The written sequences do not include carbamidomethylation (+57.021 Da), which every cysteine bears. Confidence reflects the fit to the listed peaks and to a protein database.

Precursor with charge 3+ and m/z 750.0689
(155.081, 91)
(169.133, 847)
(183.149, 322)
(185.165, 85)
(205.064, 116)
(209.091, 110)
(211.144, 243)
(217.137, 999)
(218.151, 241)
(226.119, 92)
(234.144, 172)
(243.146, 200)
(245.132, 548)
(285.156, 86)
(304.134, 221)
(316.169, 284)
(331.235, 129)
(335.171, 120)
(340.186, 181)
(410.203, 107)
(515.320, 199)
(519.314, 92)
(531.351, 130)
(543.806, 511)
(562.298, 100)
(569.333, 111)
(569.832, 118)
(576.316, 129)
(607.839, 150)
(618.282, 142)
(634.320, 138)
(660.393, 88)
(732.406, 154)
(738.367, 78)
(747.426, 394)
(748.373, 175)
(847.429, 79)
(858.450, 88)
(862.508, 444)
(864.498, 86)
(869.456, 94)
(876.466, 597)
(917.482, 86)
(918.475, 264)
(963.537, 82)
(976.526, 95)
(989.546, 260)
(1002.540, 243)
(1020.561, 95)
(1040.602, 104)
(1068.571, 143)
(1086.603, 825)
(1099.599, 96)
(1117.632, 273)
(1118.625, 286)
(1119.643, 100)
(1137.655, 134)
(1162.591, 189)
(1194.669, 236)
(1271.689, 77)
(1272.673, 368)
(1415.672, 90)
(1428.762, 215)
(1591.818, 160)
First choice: IMAVNKYGVGEPLESESLIAK
Confidence: 0.99
PTMs: none; Calculated mass: 2247.1821 Da; Precursor mass error: +1.2 ppm; Bond coverage: 14 of 20; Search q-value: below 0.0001; Precursor neutral mass: 2247.185 Da
Assigned peaks: a2 at 217.137 | y10 at 1086.603 | y8 at 876.466 | b2 at 245.132 | y10(2+) at 543.806 | y7 at 747.426 | y12 at 1272.673 | PL-28 internal at 183.149 | b3 at 316.169 | y9 at 989.546 | PL internal at 211.144 | y19(2+) at 1002.540 | y2 at 218.151 | y14 at 1428.762 | NK internal at 243.146 | b11 at 1162.591 | EPL internal at 340.186 | y15 at 1591.818 | y5 at 531.351 | y3 at 331.235 | b9 at 976.526 | y6 at 660.393 | y8-18 at 858.450 | y17(2+) at 917.482 | AVN internal at 285.156
Likely also present: M(ox)GVGPPLDSIPTVAK, 2+, precursor 749.40. Ions: b2 at 205.064 | b3 at 304.134 | y5 at 515.320 | y10 at 1040.602 | y11 at 1137.655 | y12 at 1194.669

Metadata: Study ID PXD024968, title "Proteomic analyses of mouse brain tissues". Sample origin: Mus musculus. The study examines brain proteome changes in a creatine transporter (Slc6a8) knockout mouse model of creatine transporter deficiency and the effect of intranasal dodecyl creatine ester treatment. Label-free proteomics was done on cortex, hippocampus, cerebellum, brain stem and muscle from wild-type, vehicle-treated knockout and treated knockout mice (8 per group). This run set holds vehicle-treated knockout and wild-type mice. The digest was prepared with trypsin. Instrument: Q Exactive HF, HCD.